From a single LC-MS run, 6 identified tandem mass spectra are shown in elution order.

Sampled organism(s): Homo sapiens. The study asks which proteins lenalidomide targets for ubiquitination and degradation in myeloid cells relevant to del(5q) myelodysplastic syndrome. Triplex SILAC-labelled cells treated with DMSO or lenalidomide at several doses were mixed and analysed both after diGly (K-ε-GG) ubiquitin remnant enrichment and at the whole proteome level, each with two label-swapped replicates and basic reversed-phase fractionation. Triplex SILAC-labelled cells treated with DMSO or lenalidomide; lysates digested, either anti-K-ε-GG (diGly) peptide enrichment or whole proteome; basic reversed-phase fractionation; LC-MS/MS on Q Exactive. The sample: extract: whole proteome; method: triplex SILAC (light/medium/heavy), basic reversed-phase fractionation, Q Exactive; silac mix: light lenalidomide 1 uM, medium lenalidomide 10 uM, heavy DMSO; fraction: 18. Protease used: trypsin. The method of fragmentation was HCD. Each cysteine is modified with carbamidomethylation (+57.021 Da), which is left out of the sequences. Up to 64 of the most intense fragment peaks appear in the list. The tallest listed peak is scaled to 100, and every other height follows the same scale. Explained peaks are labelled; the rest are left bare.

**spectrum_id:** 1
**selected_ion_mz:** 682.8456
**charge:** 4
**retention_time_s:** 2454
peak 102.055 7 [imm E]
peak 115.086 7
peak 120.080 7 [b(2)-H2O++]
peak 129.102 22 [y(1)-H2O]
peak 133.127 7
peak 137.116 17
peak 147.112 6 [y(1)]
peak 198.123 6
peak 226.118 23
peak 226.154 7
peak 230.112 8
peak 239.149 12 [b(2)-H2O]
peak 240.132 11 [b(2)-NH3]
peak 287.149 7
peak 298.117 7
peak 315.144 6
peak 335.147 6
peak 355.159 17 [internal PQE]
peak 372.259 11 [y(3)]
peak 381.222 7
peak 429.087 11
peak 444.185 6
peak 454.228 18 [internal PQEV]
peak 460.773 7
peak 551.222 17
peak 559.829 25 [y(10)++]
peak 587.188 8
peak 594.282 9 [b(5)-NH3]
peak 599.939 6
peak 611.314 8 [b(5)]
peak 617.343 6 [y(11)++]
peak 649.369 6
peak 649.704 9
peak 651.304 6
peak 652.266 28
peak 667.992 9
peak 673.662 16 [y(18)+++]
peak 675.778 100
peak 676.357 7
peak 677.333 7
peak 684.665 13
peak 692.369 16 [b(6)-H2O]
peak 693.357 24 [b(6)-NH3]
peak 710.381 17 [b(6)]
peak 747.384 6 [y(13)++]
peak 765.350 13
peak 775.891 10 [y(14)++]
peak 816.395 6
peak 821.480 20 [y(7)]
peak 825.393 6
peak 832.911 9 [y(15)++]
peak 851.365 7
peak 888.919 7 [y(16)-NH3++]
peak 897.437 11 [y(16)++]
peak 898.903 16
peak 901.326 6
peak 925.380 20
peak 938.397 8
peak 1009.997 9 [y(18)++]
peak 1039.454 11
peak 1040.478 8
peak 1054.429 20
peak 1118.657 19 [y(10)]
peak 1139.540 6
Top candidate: QKPQEVPQENGMEDPSISFSKPKK
Conf.: high, 90%
Other candidates: none found

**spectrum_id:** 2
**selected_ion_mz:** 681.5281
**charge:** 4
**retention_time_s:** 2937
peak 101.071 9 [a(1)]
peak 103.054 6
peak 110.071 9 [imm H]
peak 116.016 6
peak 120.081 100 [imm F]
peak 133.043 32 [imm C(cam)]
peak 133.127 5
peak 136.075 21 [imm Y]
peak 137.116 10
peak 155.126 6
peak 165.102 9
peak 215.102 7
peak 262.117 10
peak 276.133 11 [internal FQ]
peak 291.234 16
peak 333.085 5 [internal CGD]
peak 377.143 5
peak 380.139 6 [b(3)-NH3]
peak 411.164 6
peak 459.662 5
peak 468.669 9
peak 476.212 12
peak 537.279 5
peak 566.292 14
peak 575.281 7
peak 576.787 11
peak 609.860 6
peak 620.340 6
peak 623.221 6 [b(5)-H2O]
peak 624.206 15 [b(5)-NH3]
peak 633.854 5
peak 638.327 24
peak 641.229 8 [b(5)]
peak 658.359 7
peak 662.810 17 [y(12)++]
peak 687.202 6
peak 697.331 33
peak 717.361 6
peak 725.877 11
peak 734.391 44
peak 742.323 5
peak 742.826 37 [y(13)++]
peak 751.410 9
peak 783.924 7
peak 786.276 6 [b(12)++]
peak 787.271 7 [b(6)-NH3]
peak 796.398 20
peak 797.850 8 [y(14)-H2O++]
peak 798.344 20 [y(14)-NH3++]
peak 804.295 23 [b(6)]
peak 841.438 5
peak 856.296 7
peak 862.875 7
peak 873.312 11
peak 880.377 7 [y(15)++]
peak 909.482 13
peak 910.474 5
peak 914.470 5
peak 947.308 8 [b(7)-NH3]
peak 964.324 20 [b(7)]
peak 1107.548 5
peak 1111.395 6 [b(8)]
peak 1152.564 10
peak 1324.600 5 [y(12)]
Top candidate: QMHEDYCFQCGDGGELVM[+15.9949]CDKK
Conf.: high, 90%
Other candidates: none found

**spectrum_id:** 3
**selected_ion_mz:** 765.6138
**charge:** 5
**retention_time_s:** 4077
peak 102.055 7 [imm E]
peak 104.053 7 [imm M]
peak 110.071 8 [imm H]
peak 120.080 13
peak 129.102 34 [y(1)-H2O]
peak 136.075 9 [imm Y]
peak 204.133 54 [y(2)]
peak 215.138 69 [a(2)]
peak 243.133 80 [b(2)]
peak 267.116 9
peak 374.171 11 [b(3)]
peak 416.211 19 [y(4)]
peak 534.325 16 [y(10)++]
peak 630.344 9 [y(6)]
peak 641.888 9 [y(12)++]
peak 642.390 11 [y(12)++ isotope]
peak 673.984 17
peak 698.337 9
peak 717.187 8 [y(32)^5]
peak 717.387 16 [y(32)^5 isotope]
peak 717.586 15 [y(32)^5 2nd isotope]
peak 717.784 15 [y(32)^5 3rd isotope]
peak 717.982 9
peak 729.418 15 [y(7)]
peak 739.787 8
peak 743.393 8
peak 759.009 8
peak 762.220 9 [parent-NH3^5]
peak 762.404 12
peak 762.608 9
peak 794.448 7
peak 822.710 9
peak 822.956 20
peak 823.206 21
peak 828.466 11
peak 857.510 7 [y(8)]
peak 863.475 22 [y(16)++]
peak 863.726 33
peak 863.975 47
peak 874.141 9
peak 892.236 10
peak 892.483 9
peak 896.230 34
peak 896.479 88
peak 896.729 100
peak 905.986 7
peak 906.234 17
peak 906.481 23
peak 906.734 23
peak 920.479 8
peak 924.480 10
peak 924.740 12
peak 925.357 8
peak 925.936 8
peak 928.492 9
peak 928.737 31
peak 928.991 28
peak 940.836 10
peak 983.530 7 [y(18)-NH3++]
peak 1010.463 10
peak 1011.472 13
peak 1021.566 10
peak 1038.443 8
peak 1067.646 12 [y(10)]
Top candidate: LEMYNILKAEHDSILAEKAEKDSKPIKVTLPDGK
Conf.: high, 90%
Other candidates: none found

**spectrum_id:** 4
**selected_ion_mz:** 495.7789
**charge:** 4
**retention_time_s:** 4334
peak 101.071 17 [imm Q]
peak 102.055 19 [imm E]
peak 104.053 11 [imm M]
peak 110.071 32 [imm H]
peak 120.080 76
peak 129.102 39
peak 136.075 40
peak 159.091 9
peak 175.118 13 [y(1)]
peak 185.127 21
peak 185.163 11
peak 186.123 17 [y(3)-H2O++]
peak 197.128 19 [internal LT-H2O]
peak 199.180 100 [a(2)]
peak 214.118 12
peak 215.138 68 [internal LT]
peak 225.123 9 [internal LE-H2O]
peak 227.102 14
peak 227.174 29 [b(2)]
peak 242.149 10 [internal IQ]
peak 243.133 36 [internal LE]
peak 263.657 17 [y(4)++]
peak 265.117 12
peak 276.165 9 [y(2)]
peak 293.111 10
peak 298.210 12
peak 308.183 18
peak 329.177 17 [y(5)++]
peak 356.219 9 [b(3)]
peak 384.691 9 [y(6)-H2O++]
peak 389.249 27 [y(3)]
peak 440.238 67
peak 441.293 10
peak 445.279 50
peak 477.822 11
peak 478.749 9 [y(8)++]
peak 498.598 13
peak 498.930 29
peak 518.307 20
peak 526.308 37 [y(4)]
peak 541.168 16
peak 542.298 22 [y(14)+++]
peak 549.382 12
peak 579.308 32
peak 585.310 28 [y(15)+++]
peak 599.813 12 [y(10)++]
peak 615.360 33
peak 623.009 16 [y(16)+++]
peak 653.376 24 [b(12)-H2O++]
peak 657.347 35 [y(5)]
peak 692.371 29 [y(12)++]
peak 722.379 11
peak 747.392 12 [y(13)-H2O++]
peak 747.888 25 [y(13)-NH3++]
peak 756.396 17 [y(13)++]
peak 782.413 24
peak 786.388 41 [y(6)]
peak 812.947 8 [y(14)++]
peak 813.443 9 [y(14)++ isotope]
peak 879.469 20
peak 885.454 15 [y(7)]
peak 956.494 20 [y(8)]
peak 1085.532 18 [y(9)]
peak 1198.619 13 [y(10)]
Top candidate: LLEIQGKIEAVEMHLTR
Conf.: very high, 99%
Other candidates: none found

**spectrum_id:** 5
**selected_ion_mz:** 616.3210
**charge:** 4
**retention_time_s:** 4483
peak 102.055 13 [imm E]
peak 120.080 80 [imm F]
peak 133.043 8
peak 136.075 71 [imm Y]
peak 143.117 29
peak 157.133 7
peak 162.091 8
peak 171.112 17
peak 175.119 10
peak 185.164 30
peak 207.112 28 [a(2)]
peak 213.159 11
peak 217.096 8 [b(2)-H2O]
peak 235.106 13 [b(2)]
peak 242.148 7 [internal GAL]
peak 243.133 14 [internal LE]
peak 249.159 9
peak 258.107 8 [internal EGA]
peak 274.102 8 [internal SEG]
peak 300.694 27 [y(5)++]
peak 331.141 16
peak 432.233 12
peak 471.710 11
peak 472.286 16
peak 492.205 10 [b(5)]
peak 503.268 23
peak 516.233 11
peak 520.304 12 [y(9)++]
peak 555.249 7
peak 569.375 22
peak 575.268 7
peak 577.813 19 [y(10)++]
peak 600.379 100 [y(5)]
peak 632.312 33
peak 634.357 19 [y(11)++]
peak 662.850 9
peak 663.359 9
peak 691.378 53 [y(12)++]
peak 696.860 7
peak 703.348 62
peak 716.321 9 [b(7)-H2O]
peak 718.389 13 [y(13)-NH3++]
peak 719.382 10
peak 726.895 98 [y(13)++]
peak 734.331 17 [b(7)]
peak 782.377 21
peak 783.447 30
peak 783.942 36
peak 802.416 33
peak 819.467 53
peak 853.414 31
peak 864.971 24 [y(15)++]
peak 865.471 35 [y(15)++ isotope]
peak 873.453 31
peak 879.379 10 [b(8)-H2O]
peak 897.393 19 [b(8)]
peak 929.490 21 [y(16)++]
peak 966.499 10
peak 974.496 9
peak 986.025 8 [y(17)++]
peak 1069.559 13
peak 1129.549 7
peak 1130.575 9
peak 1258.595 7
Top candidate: FSEGALEYLANLDRAPDPTVRK
Conf.: very high, 99%
Other candidates: none found

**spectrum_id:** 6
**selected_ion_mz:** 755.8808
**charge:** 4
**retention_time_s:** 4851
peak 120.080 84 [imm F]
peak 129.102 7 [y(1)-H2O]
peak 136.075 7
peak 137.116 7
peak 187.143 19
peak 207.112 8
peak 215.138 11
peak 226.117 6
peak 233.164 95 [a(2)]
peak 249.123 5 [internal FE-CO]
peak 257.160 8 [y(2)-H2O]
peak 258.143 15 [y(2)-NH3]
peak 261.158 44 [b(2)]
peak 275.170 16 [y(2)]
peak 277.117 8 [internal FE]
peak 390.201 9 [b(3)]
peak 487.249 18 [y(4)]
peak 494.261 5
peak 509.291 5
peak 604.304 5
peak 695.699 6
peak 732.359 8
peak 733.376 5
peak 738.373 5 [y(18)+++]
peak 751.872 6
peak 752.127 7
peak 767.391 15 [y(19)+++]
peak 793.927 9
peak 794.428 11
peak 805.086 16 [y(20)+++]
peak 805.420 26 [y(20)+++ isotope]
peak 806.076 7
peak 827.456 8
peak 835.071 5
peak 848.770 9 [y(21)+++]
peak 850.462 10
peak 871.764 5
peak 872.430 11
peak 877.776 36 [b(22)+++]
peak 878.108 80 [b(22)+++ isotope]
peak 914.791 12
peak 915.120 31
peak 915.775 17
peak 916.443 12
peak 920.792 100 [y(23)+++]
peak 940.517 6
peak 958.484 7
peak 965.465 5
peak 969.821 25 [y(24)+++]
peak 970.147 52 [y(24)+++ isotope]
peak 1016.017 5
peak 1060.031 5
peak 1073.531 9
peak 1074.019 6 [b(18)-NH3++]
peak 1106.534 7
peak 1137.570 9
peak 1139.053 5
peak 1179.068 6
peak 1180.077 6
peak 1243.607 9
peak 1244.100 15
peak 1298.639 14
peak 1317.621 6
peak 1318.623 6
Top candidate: LFESMLSECRDAIQVVREELKPDQK
Conf.: high, 90%
Other candidates: none found